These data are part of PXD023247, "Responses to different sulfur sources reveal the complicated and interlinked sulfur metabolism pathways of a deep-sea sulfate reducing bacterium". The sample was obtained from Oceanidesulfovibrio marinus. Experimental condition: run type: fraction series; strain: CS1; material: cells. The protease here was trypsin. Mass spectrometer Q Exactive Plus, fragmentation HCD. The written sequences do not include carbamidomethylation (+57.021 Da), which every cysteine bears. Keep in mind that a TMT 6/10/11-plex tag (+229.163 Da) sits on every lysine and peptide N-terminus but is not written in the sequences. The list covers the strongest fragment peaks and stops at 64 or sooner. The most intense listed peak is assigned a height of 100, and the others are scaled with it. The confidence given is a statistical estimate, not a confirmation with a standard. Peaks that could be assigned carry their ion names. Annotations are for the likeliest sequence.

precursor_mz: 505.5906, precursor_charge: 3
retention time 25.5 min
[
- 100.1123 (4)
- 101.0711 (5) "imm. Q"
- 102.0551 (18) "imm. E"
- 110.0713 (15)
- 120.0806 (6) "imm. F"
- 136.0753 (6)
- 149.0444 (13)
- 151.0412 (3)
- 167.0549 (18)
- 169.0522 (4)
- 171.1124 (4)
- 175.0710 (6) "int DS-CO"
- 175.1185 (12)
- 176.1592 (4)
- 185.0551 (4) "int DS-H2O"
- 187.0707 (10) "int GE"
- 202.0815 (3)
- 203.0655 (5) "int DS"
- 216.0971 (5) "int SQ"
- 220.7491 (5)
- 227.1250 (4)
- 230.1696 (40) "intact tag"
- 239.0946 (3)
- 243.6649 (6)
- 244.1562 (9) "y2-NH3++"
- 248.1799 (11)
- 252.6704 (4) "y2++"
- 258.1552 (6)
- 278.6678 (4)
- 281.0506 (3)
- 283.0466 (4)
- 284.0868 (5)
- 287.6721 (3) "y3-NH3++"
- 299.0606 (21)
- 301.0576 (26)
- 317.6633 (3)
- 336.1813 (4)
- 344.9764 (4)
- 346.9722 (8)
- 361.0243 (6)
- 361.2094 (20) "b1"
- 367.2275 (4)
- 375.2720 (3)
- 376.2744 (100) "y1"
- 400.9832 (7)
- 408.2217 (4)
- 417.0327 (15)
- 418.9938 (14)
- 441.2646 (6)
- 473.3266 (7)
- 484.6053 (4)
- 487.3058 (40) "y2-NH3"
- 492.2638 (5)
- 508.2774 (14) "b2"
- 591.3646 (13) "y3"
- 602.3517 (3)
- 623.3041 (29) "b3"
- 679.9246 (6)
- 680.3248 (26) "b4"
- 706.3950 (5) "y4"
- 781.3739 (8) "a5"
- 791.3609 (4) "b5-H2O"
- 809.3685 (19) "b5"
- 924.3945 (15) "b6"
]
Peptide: MFDGEDSQK (prob. 99%)
Mods: only the fixed ones
Precursor mass error: +0.7 ppm
Intensity explained: 59%
Cleavages seen: 8 of 8
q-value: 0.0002
Protein: Glycine betaine/L-proline ABC transporter substrate-binding protein ProX (proX, A0A6P1ZF96)